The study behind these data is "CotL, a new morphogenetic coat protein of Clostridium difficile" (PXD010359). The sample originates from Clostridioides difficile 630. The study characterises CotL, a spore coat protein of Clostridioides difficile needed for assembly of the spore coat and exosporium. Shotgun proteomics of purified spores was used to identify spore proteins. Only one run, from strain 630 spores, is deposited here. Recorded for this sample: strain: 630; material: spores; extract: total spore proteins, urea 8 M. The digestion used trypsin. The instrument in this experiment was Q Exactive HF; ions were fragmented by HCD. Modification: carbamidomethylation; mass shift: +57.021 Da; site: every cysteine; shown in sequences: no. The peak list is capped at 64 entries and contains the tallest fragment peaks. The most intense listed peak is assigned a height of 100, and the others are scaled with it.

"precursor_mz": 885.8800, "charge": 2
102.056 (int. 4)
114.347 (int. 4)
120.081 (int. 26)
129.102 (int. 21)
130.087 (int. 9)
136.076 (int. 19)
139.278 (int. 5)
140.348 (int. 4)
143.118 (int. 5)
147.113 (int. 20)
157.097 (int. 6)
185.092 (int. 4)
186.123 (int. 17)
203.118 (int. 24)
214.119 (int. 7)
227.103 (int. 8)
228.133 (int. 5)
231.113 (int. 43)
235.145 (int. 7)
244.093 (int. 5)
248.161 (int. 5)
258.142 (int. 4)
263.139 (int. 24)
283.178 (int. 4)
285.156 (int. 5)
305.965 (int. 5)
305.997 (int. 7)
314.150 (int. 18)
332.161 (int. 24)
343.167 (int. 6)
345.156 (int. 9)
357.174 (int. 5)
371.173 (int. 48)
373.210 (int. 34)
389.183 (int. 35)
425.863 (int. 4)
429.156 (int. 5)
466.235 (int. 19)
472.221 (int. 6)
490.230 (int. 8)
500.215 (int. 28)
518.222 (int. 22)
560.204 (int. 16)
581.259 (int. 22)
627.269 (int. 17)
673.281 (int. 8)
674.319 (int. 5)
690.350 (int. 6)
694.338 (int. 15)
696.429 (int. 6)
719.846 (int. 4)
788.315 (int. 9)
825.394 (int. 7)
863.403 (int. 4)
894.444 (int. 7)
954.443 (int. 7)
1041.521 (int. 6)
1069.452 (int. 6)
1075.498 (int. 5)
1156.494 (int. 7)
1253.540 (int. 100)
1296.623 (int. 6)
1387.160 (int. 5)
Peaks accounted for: 102.056 immonium E, 120.081 immonium F, 129.102 y1-18, 130.087 y1-17, 147.113 y1, 157.097 internal-PS-28, 185.092 internal-PS, 203.118 a2, 227.103 internal-EP, 231.113 b2, 248.161 y2, 314.150 b3-18, 332.161 b3, 371.173 b4-18, 389.183 b4, 466.235 y4, 490.230 a5, 500.215 b5-18, 518.222 b5, 560.204 internal-PSDEM, 581.259 y5, 627.269 y11(2+), 673.281 internal-PSDEMI, 694.338 y6, 825.394 y7, 954.443 y8, 1069.452 y9, 1156.494 y10, 1253.540 y11
Leading candidate: [Delta:H(2)C(2)]-FGTGEPSDEMIDSMTK - fairly high, 85% / another sequence or form - very low, 15%
Modified residues: an acetaldehyde adduct on the N-terminus
Precursor error: -1.9 ppm
Organism: Clostridioides difficile
Order not fixed by the main ion series: F1-G2, S13-M14